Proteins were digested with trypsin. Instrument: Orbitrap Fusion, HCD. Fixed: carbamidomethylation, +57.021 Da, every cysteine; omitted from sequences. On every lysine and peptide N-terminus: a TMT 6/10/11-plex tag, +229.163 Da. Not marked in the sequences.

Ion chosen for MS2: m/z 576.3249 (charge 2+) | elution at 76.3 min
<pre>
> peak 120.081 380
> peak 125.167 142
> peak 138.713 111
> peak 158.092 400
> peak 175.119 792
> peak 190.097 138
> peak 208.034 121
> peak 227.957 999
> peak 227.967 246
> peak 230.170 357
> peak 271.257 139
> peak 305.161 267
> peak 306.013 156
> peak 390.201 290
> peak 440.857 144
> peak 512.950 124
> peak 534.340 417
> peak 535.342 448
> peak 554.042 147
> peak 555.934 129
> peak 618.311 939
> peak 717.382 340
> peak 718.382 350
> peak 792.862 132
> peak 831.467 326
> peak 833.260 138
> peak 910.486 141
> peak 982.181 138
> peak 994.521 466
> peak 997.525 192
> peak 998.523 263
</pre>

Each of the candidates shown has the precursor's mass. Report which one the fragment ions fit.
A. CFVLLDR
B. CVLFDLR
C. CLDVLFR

C, sequence CLDVLFR.

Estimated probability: 90%
Peak identities: 120.081 imm. F; 158.092 y1-NH3; 175.119 y1; 230.170 whole tag; 305.161 y2-NH3; 390.201 b1; 534.340 y4; 618.311 b3; 717.382 b4